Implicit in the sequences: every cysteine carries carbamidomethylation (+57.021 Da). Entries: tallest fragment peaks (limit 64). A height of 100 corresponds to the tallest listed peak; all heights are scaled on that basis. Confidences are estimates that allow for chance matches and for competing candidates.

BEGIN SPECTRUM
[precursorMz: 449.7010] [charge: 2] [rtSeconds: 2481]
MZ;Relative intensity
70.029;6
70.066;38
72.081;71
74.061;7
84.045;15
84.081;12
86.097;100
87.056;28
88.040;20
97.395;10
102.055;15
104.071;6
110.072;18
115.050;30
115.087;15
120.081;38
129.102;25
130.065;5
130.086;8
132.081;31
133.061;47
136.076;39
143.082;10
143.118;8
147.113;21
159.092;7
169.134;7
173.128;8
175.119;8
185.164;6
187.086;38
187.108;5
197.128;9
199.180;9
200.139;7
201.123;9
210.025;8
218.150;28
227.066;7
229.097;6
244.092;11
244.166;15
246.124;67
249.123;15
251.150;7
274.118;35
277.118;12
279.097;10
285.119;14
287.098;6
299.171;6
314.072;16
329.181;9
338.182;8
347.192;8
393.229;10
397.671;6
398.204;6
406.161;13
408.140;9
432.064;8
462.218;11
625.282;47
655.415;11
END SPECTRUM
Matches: {"SWYDEAK": "near certain, 99%"}
PTMs: none
Monoisotopic mass: 897.3868 Da
Mass error: +0.7 ppm
Share of listed intensity explained: 35%
Cleavage: one end was not made by the enzyme
Order not shown by the fragments: S1-W2
Fragment annotation: 84.045 is imm(E-H2O) | 84.081 is imm(K-NH3) | 88.040 is imm(D) | 102.055 is imm(E) | 129.102 is y1-H2O | 130.086 is y1-NH3 | 136.076 is imm(Y) | 147.113 is y1 | 159.092 is imm(W) | 200.139 is y2-H2O | 201.123 is y2-NH3 | 218.150 is y2 | 246.124 is a2 | 274.118 is b2 | 329.181 is y3-H2O | 347.192 is y3 | 397.671 is y6-NH3^2 | 408.140 is int(YDE) | 462.218 is y4 | 625.282 is y5

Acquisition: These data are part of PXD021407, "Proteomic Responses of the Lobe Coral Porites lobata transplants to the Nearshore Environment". This one is from Porites lobata. Cleaved with trypsin. Mass spectrometer Q Exactive, fragmentation HCD.